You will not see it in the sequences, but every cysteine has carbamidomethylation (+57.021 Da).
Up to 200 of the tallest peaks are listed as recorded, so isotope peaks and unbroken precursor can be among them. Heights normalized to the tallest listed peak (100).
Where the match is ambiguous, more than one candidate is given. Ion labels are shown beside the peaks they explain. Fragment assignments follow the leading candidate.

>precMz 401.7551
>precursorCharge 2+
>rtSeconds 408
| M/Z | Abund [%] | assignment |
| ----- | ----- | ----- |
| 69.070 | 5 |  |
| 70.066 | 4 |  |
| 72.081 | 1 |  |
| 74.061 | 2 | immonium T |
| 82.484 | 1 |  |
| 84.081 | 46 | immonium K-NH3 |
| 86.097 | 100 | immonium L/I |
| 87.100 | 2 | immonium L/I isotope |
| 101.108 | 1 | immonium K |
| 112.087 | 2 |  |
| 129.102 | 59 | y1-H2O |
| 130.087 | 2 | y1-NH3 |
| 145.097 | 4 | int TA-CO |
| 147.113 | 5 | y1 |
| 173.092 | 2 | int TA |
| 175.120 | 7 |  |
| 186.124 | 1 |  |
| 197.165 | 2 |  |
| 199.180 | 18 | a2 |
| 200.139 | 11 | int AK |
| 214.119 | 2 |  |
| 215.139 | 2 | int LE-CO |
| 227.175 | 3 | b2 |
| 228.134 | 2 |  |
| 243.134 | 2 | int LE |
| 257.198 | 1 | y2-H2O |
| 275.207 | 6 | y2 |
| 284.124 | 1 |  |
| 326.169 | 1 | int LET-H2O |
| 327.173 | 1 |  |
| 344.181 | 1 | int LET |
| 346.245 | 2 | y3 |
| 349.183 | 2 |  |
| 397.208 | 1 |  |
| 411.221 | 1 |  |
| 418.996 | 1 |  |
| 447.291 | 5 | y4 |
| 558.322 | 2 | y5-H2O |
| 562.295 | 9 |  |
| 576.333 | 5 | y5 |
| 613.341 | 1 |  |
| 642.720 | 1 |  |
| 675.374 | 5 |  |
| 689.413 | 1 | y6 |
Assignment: ILETAKK
Est. probability: 99%
Molecular formula: C36H67N9O11 | Calculated mass: 801.4960 Da | Error: -0.4 ppm | Backbone bonds with an ion: 6 of 6 | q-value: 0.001 | Source protein: Methionine synthase (SAMN04488557_4054, A0A1I7NWL2) | Protein positions: 447-453 | Order taken from the database: none

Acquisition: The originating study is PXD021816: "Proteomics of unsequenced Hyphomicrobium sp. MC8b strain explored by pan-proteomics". Material from Hyphomicrobium sp. MC8b was analysed. Conditions of this sample: strain: MC8b; material: cells; medium: mineral minimal medium; time: exponential phase; genome: PRJEB40967. Enzymatic digestion was performed using trypsin. Mass spectrometer used: Q Exactive HF.